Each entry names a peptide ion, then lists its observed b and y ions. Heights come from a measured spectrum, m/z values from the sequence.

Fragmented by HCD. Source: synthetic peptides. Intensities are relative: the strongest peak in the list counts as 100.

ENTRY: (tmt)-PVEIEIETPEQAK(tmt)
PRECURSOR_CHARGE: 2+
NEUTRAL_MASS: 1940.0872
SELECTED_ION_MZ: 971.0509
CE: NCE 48
m/z, INTENSITY, annotation
327.223, 6, b1
376.276, 24, y1
426.291, 44, b2
447.313, 18, y2
555.334, 100, b3
575.371, 8, y3
668.418, 26, b4
704.414, 2, y4
797.461, 41, b5
801.467, 9, y5
910.545, 5, b6
1039.587, 4, b7

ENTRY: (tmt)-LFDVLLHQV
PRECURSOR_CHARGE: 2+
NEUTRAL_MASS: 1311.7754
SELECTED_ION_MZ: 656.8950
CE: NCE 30
m/z, INTENSITY, annotation
246.145, 18, y2
343.254, 6, b1
383.204, 48, y3
490.323, 2, b2
496.288, 7, y4
534.326, 60, b7 2+
598.355, 81, b8 2+
605.350, 28, b3
609.372, 3, y5
704.418, 24, b4
708.440, 6, y6
817.502, 64, b5
930.586, 100, b6
970.536, 1, y8
1067.645, 12, b7

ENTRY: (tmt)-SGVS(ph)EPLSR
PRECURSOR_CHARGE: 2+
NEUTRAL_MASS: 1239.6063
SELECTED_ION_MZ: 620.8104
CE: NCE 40
m/z, INTENSITY, annotation
175.119, 57, y1
262.151, 10, y2
317.202, 17, b1
374.224, 16, b2
375.235, 4, y3
472.288, 100, y4
473.292, 35, b3
601.330, 9, y5

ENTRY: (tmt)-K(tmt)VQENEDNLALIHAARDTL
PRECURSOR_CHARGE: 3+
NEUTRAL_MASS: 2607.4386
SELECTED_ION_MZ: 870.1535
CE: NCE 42
m/z, INTENSITY, annotation
294.218, 20, b1 2+
343.752, 16, b2 2+
392.209, 18, y7 2+
407.781, 33, b3 2+
472.302, 37, b4 2+
504.278, 8, y4
529.324, 38, b5 2+
575.315, 14, y5
587.428, 38, b1
593.845, 29, b6 2+
646.352, 38, y6
651.359, 100, b7 2+
686.497, 11, b2
708.380, 97, b8 2+
764.922, 22, b9 2+
783.411, 46, y7
800.441, 16, b10 2+
814.555, 11, b3
896.495, 27, y8
943.598, 6, b4
1009.579, 20, y9
1057.641, 5, b5
1080.616, 24, y10
1301.710, 7, b7
1307.743, 11, y12

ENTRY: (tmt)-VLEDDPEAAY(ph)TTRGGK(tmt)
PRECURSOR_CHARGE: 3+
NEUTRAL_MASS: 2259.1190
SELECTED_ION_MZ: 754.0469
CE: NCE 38
m/z, INTENSITY, annotation
323.714, 3, y4 2+
329.239, 28, b1
374.237, 5, y5 2+
376.276, 6, y1
424.761, 3, y6 2+
433.297, 4, y2
442.323, 11, b2
490.319, 18, y3
546.276, 2, y7 2+
571.365, 8, b3
581.795, 4, y8 2+
617.313, 17, y9 2+
686.392, 18, b4
730.361, 100, y11 2+
787.874, 10, y12 2+
801.419, 62, b5
845.388, 3, y13 2+
848.515, 1, y6
885.911, 1, b13 2+
909.909, 1, y14 2+
966.451, 7, y15 2+
1027.515, 5, b7
1098.552, 3, b8
1162.582, 1, y8
1169.589, 2, b9
1233.619, 1, y9
1459.714, 2, y11

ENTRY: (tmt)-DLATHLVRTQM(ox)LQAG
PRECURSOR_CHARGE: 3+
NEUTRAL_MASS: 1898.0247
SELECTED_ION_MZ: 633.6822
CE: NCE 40
m/z, INTENSITY, annotation
147.076, 15, y2
275.135, 3, y3
345.197, 26, b1
384.216, 35, b5 2+
440.758, 10, b6 2+
458.281, 29, b2
490.292, 6, b7 2+
529.318, 41, b3
568.343, 12, b8 2+
618.867, 14, b9 2+
630.366, 66, b4
682.896, 100, b10 2+
756.414, 38, b11 2+
812.956, 6, b12 2+
880.509, 5, b6
979.577, 5, b7